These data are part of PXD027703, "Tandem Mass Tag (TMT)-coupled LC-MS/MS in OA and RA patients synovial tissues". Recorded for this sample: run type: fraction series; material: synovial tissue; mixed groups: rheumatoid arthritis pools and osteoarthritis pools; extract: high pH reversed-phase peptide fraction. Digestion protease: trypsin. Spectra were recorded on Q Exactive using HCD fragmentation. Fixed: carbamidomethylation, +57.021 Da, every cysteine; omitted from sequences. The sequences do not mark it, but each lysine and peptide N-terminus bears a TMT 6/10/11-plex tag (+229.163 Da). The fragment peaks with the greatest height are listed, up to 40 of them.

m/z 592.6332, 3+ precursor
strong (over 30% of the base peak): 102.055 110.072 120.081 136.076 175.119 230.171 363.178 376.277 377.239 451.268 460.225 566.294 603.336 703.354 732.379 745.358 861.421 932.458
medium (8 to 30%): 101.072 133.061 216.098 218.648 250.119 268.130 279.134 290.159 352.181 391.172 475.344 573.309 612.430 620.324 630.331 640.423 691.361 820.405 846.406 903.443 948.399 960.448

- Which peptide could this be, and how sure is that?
  DDLGDTNLHDYLR
How sure: 0.99

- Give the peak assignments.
  110.072: immonium H, 136.076: immonium Y, 175.119: y1, 230.171: tag ion, 352.181: y5^2, 451.268: y3, 460.225: b2, 566.294: y4, 573.309: b3, 630.331: b4, 703.354: y5, 745.358: b5, 846.406: b6, 932.458: a7, 960.448: b7

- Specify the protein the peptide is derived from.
  GTPase IMAP family member 4 (GIMAP4, Q9NUV9), residues 157 to 169.

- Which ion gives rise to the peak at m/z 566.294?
  Peak at m/z 566.294, assigned y4: the last 4 residues (DYLR), charge 1+.